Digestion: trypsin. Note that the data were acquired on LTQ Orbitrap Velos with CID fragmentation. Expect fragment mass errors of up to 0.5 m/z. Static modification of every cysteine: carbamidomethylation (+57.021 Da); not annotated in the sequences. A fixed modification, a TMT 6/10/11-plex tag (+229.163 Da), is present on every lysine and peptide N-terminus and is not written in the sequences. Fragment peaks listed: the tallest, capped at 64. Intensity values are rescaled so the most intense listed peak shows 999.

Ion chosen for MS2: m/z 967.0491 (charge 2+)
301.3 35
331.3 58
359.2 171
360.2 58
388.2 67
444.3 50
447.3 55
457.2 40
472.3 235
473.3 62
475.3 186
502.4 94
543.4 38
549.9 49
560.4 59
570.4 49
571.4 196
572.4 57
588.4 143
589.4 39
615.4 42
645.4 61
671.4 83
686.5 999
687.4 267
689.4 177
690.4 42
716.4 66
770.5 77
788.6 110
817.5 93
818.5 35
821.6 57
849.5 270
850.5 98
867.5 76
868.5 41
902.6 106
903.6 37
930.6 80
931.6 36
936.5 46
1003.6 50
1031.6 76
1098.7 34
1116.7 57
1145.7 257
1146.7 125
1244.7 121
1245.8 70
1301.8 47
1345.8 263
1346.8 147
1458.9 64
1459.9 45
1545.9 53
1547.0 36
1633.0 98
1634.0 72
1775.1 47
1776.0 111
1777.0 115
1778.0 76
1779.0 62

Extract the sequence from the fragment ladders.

The precursor m/z of 967.0491 at charge 2+ translates to a neutral mass of 1932.084 Da.

Stepping through the y ions from the C-terminus, beginning from water plus a proton (19.018):
y 502.4: +483.4 = residues not identified by this step
y 615.4: +113.0 = L/I
y 716.4: +101.0 = T
y 817.5: +101.1 = T
y 930.6: +113.1 = L/I
y 1031.6: +101.0 = T
y 1145.7: +114.1 = N
y 1244.7: +99.0 = V
y 1345.8: +101.1 = T
y 1458.9: +113.1 = L/I
y 1633.0: +174.1 = a mass that would fit S + S
Intact peptide (MH+) less the final y ion: 300.1 = A with the terminal +229.16

b series, read from the N-terminus, beginning at a proton (1.007):
b1 301.3: +300.3 = A with the terminal +229.16
b2 388.2: +86.9 = S
b3 475.3: +87.1 = S
b4 588.4: +113.1 = L/I
b5 689.4: +101.0 = T
b6 788.6: +99.2 = V
b7 902.6: +114.0 = N
b8 1003.6: +101.0 = T
b9 1116.7: +113.1 = L/I

From these steps alone: ASSLTVNTLTTL[gap 483.4]. L is written for L/I.

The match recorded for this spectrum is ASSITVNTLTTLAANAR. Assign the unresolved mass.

483.4 Da is AANAR, whose residues add up to 483.255.
The peptide's calculated mass is 1932.084 Da.

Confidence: 0.99
Annotated peaks:
1345.8,y(13)
1145.7,y(11)
571.4,b(4)-NH3
475.3,b(3)
689.4,b(5)
1346.8,y(13) iso1
588.4,b(4)
1146.7,y(11) iso1
1244.7,y(12)
788.6,b(6)
902.6,b(7)
1633.0,y(16)
502.4,y(5)
817.5,y(8)
671.4,b(5)-H2O
930.6,y(9)
770.5,b(6)-H2O
1031.6,y(10)
1634.0,y(16) iso1
1245.8,y(12) iso1
388.2,b(2)
716.4,y(7)
1458.9,y(14)
560.4,a(4)
572.4,b(4)-NH3 iso1
1116.7,b(9)
447.3,a(3)
1003.6,b(8)
570.4,b(4)-H2O
1301.8,b(11)-NH3
1459.9,y(14) iso1
690.4,b(5) iso1
615.4,y(6)
457.2,b(3)-H2O
589.4,b(4) iso1
903.6,b(7) iso1
931.6,y(9) iso1
818.5,y(8) iso1
301.3,b(1)
1098.7,b(9)-H2O